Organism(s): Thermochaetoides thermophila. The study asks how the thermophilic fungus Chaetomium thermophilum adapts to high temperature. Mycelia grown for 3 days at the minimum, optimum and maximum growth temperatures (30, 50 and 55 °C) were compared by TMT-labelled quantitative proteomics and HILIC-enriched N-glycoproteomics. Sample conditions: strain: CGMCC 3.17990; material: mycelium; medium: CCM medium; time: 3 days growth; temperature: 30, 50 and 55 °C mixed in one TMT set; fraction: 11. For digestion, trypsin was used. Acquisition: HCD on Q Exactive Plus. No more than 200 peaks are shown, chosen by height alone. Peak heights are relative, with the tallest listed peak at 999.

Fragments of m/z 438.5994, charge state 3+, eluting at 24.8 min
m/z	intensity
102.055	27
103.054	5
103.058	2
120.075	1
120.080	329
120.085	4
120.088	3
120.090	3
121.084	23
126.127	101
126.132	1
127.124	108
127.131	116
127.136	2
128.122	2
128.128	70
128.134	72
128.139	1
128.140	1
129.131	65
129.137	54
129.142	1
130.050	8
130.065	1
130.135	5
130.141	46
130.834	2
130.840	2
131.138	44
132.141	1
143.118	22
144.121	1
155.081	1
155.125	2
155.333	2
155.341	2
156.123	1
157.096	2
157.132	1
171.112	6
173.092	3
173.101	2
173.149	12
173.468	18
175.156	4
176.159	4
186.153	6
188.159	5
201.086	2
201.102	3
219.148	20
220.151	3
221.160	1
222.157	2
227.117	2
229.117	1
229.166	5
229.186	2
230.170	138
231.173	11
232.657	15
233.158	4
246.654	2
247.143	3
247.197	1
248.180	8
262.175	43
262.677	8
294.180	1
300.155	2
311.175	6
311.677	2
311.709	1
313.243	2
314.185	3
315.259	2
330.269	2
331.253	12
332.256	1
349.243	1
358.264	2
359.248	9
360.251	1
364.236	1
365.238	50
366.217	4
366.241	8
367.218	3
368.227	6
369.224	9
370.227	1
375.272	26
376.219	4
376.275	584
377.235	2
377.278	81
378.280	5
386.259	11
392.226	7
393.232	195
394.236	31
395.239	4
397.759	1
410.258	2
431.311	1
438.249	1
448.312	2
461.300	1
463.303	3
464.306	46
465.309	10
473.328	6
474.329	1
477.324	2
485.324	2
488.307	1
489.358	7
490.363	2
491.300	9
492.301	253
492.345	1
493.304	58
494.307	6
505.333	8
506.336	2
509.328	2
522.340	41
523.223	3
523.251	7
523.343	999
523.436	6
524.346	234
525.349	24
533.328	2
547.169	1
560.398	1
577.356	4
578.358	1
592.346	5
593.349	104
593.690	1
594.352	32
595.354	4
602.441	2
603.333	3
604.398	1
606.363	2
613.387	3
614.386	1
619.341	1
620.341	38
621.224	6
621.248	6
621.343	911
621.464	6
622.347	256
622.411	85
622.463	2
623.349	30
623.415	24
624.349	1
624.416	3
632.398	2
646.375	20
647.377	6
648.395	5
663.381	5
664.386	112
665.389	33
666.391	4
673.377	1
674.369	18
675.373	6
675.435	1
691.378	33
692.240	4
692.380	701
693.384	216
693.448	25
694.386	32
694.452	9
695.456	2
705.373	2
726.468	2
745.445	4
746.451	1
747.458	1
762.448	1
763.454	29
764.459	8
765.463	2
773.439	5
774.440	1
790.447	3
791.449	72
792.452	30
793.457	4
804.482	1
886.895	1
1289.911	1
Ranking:
1. (tmt)-YVEAVFK(tmt), 99%
Chemical formula: C58[13C]8H102N10[15N]2O15 | Mass error: -2.5 ppm | Matched intensity: 92% | Bond coverage: 6 of 6 | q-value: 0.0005 | Species: Chaetomium thermophilum | Neutral mass: 1312.776 Da | Order not shown by the fragments: none
Annotated peaks: 523.343 y2 | 621.343 b3 | 692.380 b4 | 376.275 y1 | 120.080 imm F | 622.347 b3 M+1 | 492.301 b2 | 524.346 y2 M+1 | 693.384 b4 M+1 | 393.232 b1 | 230.170 tag ion | 127.131 reporter | 664.386 a4 | 127.124 reporter | 593.349 a3 | 126.127 reporter | 622.411 y3 | 377.278 y1 M+1 | 128.134 reporter | 791.449 b5 | 128.128 reporter | 129.131 reporter | 493.304 b2 M+1 | 129.137 reporter | 365.238 a1 | 464.306 a2 | 130.141 reporter | 131.138 reporter | 262.175 y2++ | 665.389 a4 M+1 | 594.352 a3 M+1 | 694.386 b4 M+2 | 394.236 b1 M+1 | 623.349 b3 M+2 | 792.452 b5 M+1 | 763.454 a5 | 102.055 imm E | 693.448 y4 | 623.415 y3 M+1 | 525.349 y2 M+2 | 143.118 AV-CO internal | 219.148 VF-CO internal | 674.369 b4-H2O | 231.173 tag ion M+1 | 465.309 a2 M+1 | 359.248 y1-NH3 | 694.452 y4 M+1 | 262.677 y2++ M+1 | 764.459 a5 M+1 | 505.333 y2-H2O | 366.241 a1 M+1 | 675.373 b4-H2O M+1 | 494.307 b2 M+2 | 171.112 AV internal | 130.135 reporter | 773.439 b5-H2O | 378.280 y1 M+2 | 793.457 b5 M+2 | 666.391 a4 M+2 | 595.354 a3 M+2 | 395.239 b1 M+2 | 173.092 EA-CO internal | 624.416 y3 M+2 | 247.143 VF internal | 603.333 b3-H2O | 220.151 VF-CO internal M+1 | 765.463 a5 M+2 | 127.136 reporter | 201.086 EA internal | 103.058 imm E M+1 | 128.122 reporter | 358.264 y1-H2O | 300.155 VEA internal | 695.456 y4 M+2 | 506.336 y2-H2O M+1 | 774.440 b5-H2O M+1 | 144.121 AV-CO internal M+1 | 311.709 y3++ | 128.140 reporter | 126.132 reporter | 360.251 y1-NH3 M+1 | 229.117 VE internal | 804.482 y5-H2O | 675.435 y4-H2O | 604.398 y3-H2O | 129.142 reporter | 128.139 reporter | 132.141 reporter M+1 | 624.349 b3 M+3